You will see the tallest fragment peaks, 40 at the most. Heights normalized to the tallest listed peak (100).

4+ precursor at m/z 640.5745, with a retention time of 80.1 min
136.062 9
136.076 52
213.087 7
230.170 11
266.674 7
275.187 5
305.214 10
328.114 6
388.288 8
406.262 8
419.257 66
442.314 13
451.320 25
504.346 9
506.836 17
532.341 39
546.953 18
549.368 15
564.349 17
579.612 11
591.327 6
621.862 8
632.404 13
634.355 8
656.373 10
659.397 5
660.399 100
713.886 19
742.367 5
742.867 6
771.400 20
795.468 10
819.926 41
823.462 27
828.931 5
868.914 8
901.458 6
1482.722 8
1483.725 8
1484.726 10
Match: [TMTpro]-NLQYPDDS[Phospho]DDEK[TMTpro]K[TMTpro], 99%
Elemental formula: C89[13C]21H175N20[15N]6O40P; Calculated monoisotopic mass: 2558.2723 Da; Mass error: -1.3 ppm; Intensity explained: 79%; Backbone bonds with an ion: 9 of 12; Observed mass: 2558.269 Da
Fragment matches: 136.076: imm. Y, 213.087: int PD, 305.214: intact tag, 328.114: int PDD, 419.257: b1+, 442.314: y2++, 451.320: y1+, 504.346: a2+, 506.836: y3++, 532.341: b2+, 564.349: y4++, 579.612: y9+++, 621.862: y5++, 632.404: a3+, 656.373: y6-H3PO4++, 660.399: b3+, 713.886: y7-H3PO4++, 771.400: y8-H3PO4++, 795.468: a4+, 819.926: y9-H3PO4++, 823.462: b4+, 868.914: y9++, 901.458: y10-H3PO4++

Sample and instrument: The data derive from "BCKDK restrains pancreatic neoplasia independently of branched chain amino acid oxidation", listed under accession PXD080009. Sampled organism(s): Mus musculus. Mouse pancreas tissue from a KRAS G12D PanIN model was analysed to study the role of BCKDK and BCKDH complex loss in pancreatic neoplasia. Phosphopeptides were enriched and quantified with TMT 16-plex labelling. Sample details: material: pancreas tissue; extract: phosphopeptide enrichment (Fe-NTA). Enzyme used for proteolysis: trypsin. Note that the data were acquired on Orbitrap Fusion Lumos with HCD fragmentation.